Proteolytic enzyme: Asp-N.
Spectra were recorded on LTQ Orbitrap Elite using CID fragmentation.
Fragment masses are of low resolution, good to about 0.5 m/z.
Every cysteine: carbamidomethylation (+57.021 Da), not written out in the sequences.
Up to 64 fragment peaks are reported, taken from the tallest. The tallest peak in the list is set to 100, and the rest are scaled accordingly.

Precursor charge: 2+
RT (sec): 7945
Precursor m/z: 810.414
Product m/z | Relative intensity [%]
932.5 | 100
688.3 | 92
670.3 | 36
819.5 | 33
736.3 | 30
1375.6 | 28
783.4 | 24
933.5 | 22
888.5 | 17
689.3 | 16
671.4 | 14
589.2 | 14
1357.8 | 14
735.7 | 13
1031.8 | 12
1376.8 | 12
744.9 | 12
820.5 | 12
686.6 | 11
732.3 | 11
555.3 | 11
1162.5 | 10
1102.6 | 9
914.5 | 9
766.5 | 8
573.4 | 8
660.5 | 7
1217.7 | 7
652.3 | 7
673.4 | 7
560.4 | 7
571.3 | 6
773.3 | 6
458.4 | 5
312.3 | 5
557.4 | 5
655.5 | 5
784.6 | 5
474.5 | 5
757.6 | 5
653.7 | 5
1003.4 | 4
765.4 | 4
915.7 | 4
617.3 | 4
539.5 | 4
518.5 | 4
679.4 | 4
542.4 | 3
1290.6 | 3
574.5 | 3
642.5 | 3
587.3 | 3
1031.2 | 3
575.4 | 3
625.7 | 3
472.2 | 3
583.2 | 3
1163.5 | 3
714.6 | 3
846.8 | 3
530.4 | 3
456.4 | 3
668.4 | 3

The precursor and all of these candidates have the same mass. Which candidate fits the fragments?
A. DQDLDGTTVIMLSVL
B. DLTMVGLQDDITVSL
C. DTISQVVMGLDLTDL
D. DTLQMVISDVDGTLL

Selected: D, DTLQMVISDVDGTLL. b and y ions that find a matching peak: 5 for A, 4 for B, 2 for C and 16 for D.

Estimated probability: 99%
Assignments: 617.3 -> y6 | 732.3 -> y7 | 819.5 -> y8 | 932.5 -> y9 | 1162.5 -> y11 | 1290.6 -> y12 | 458.4 -> b4 | 589.2 -> b5 | 688.3 -> b6 | 888.5 -> b8 | 1003.4 -> b9 | 1102.6 -> b10 | 1217.7 -> b11 | 1375.6 -> b13 | 914.5 -> y9-H2O | 312.3 -> b3-H2O | 571.3 -> b5-H2O | 670.3 -> b6-H2O | 783.4 -> b7-H2O | 671.4 -> b6-H2O isotope | 689.3 -> b6 isotope | 784.6 -> b7-H2O isotope | 820.5 -> y8 isotope | 915.7 -> y9-H2O isotope | 933.5 -> y9 isotope | 1163.5 -> y11 isotope | 1376.8 -> b13 isotope